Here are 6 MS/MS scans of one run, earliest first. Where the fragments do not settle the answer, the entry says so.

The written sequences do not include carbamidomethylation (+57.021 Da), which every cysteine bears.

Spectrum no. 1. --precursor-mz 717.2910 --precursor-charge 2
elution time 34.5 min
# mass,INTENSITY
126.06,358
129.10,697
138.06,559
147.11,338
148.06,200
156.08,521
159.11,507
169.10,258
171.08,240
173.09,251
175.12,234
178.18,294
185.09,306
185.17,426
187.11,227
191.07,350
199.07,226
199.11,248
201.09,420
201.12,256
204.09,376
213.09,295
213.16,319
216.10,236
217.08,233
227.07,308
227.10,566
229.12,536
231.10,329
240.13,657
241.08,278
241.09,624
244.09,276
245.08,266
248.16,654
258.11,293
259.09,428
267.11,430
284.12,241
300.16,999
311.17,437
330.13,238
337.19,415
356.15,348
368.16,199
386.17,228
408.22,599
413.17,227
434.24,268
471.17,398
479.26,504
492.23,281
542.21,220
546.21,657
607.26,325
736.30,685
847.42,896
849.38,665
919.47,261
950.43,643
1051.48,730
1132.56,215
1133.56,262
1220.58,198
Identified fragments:
| m/z | ion |
|---|---|
| 147.11 | y_1 +K |
| 248.16 | y_2 +T |
| 492.23 | y_4 +ED |
| 607.26 | y_5 +D |
| 736.30 | y_6 +E |
| 849.38 | y_7 +I |
| 950.43 | y_8 +T |
| 1051.48 | y_9 +T |
| 129.10 | y_1-18 |
| 171.08 | b_2-98 |
| 386.17 | b_4-98 |
Best hit: S(+79.97)TNTTIEDEDTK
Certainty: 0.75
Runners-up: ST(+79.97)NTTIEDEDTK (prob. 0.20)

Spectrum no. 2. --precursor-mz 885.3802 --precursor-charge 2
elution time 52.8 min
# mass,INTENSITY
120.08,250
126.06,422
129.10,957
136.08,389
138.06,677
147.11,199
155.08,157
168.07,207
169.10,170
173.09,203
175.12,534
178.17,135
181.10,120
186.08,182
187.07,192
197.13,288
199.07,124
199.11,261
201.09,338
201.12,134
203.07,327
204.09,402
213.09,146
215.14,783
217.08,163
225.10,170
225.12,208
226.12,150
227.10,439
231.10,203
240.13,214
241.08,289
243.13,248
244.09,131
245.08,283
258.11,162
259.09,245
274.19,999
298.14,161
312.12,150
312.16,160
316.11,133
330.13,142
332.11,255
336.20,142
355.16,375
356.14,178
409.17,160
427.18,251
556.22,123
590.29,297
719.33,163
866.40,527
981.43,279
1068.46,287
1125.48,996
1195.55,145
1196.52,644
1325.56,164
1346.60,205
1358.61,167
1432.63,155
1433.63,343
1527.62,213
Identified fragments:
| m/z | ion |
|---|---|
| 175.12 | y_1 +R |
| 274.19 | y_2 +V |
| 590.29 | y_5 +NSD |
| 719.33 | y_6 +E |
| 866.40 | y_7 +F |
| 981.43 | y_8 +D |
| 1068.46 | y_9 +S |
| 1125.48 | y_10 +G |
| 1196.52 | y_11 +A |
| 1325.56 | y_12 +Q(+0.98) |
| 1527.62 | y_14 +SD |
| 243.13 | b_2 +EL |
| 225.12 | b_2-18 |
| 312.16 | b_3-18 |
| 427.18 | b_4-18 |
| 556.22 | b_5-18 |
| 215.14 | a_2 |
| 258.11 | int. Q(+0.98)AG |
| 316.11 | int. DQ(+0.98)A |
| 332.11 | int. SDQ(+0.98) |
| 120.08 | imm F |
Best hit: ELSDQ(+0.98)AGSDFENSDVR
Certainty: 0.99
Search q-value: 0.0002
Protein: Heat shock 70 kDa protein 12A (Hspa12a, Q8K0U4)
Location: 183-198

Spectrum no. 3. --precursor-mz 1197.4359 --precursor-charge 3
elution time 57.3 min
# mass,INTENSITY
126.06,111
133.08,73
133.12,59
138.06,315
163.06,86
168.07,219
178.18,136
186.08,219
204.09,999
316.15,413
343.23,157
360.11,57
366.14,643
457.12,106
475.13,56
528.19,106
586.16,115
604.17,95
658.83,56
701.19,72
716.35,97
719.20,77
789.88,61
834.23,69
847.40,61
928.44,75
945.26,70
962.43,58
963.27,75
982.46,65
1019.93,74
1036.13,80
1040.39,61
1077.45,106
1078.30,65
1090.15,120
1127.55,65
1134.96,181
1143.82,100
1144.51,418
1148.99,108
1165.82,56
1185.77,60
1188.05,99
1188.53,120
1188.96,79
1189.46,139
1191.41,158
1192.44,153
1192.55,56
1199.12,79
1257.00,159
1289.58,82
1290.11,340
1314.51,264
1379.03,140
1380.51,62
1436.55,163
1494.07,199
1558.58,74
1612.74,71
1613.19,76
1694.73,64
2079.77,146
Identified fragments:
| m/z | ion |
|---|---|
| 343.23 | y_3 +PVK |
| 658.83 | y_11(2+) |
| 716.35 | y_12(2+) +D |
| 789.88 | y_13(2+) +F |
| 847.40 | y_14(2+) +D |
| 962.43 | y_16(2+) +DD |
| 1019.93 | y_17(2+) +D |
| 1077.45 | y_18(2+) +D |
| 1134.96 | y_19(2+) +D |
| 1257.00 | y_21(2+) +DE |
| 1314.51 | y_22(2+) +D |
| 1379.03 | y_23(2+) +E |
| 1436.55 | y_24(2+) +D |
| 1494.07 | y_25(2+) +D |
| 1558.58 | y_26(2+) +E |
| 360.11 | b_3 +EDD |
| 475.13 | b_4 +D |
| 604.17 | b_5 +E |
| 719.20 | b_6 +D |
| 834.23 | b_7 +D |
| 963.27 | b_8 +E |
| 1078.30 | b_9 +D |
| 457.12 | b_4-18 |
| 586.16 | b_5-18 |
| 701.19 | b_6-18 |
| 945.26 | b_8-18 |
Best hit: EDDDEDDEDDEDDDDDDFDEEETEEKVPVK
Certainty: 0.99
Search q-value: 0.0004
Protein: Nucleophosmin (Npm1, Q61937)
Location: 163-192

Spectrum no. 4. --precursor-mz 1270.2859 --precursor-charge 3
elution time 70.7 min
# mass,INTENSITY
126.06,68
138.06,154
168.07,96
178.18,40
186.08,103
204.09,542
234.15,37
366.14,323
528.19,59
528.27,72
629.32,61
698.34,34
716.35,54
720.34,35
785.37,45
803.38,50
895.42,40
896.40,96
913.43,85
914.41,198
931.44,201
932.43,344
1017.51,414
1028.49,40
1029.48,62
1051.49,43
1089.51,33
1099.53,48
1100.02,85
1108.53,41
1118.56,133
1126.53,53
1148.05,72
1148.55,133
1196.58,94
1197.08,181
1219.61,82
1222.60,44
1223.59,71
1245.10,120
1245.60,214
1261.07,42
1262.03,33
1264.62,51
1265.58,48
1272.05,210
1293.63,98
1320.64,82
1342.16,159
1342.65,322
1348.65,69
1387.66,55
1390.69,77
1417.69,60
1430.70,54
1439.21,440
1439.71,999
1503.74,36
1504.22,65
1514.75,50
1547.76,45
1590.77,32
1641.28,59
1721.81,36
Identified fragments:
| m/z | ion |
|---|---|
| 234.15 | y_2 +SK |
| 720.34 | y_6 |
| 1017.51 | y_9 +PSL |
| 1118.56 | y_10 +T |
| 1219.61 | y_11 +T |
| 1348.65 | y_12 +E |
| 1547.76 | y_14 +AQ |
| 1099.53 | y_20(2+) |
| 1148.05 | y_21(2+) +P |
| 1196.58 | y_22(2+) +P |
| 1245.10 | y_23(2+) +P |
| 1293.63 | y_24(2+) +P |
| 1342.16 | y_25(2+) +P |
| 1390.69 | y_26(2+) +P |
| 1439.21 | y_27(2+) +P |
| 1503.74 | y_28(2+) +Q(+0.98) |
| 1590.77 | y_30(2+) +SS |
| 1641.28 | y_31(2+) +T |
| 528.27 | b_5 |
| 629.32 | b_6 +T |
| 716.35 | b_7 +S |
| 803.38 | b_8 +S |
| 932.43 | b_9 +Q(+0.98) |
| 1029.48 | b_10 +P |
| 1126.53 | b_11 +P |
| 1223.59 | b_12 +P |
| 1320.64 | b_13 +P |
| 1417.69 | b_14 +P |
| 1514.75 | b_15 +P |
| 1430.70 | y_27-17(2+) |
| 698.34 | b_7-18 |
| 785.37 | b_8-18 |
| 914.41 | b_9-18 |
| 1108.53 | b_11-18 |
| 1264.62 | parent-17(3+) |
| 1100.02 | y_20(2+)+i |
| 1148.55 | y_21(2+)+i |
| 1197.08 | y_22(2+)+i |
| 1245.60 | y_23(2+)+i |
| 1342.65 | y_25(2+)+i |
| 1439.71 | y_27(2+)+i |
Best hit: ALDEVTSSQ(+0.98)PPPPPPPPPPTQ(+0.98)EAQETTPSLDEELSK
Certainty: 0.75
Runners-up: ALDEVTSSQ(+0.98)PPPPPPPPPPTQEAQ(+0.98)ETTPSLDEELSK (prob. 0.10)
Protein: Drebrin (Dbn1, Q9QXS6)
Location: 403-438

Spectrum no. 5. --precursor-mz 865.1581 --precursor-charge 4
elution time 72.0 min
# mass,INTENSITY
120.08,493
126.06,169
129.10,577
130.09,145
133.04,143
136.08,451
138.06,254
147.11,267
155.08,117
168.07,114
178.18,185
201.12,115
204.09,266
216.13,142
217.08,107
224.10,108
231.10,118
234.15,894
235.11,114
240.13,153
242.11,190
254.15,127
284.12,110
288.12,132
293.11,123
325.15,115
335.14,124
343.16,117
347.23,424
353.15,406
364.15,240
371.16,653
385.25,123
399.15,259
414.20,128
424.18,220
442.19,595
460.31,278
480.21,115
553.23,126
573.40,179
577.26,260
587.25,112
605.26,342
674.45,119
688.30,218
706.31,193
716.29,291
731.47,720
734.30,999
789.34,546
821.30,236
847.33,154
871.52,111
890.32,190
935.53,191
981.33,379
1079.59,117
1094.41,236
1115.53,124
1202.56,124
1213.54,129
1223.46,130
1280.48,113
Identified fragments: none made
Best hit: unknown

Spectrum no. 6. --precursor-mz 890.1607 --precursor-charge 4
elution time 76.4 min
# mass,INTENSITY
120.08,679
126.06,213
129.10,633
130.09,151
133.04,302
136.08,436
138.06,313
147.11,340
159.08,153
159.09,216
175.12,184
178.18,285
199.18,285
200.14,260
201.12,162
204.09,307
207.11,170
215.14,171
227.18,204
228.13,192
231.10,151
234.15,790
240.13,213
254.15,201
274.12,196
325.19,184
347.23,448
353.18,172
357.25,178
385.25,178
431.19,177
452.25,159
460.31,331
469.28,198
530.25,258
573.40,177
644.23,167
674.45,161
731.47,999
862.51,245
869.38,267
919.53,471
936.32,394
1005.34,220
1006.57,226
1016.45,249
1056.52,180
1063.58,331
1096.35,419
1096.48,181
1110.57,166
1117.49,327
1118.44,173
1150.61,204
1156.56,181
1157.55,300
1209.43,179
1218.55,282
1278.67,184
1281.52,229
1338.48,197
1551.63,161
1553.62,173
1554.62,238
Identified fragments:
| m/z | ion |
|---|---|
| 147.11 | y_1 +K |
| 234.15 | y_2 +S |
| 347.23 | y_3 +I |
| 460.31 | y_4 +L |
| 573.40 | y_5 +L |
| 674.45 | y_6 +T |
| 731.47 | y_7 +G |
| 862.51 | y_8 +M |
| 919.53 | y_9 +G |
| 1006.57 | y_10 +S |
| 1063.58 | y_11 +G |
| 1278.67 | y_14 +GGT |
| 1110.57 | y_23(2+) |
| 936.32 | b_7 |
| 1096.35 | b_8 +C |
| 1209.43 | b_9 +L |
| 1338.48 | b_10 +Q(+0.98) |
| 129.10 | y_1-18 |
| 130.09 | y_1-17 |
| 240.13 | b_2-18 |
| 644.23 | b_5-17 |
| 159.08 | int. GT |
| 199.18 | int. LL-28 |
| 201.12 | int. SL |
| 215.14 | int. LT |
| 227.18 | int. LL |
| 228.13 | int. LGG |
| 385.25 | int. GTLL |
| 120.08 | imm F |
| 133.04 | imm C(cam) |
Best hit: KECENCDCLQ(+0.98)GFQ(+0.98)LTHSLGGGTGSGMGTLLISK
Certainty: 0.75
Runners-up: KECENCDCLQGFQ(+0.98)LTHSLGGGTGSGMGTLLISK isolated at M+1 (prob. 0.15); KECENCDCLQ(+0.98)GFQLTHSLGGGTGSGMGTLLISK isolated at M+1 (prob. 0.10)

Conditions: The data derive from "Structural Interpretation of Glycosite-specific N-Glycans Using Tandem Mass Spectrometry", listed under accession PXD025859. Sample details: organism: Mus musculus; material: brain; treatment: sialidase. The enzyme used for digestion was trypsin. Mass spectrometer: Orbitrap Fusion Lumos. Fragmentation method: HCD.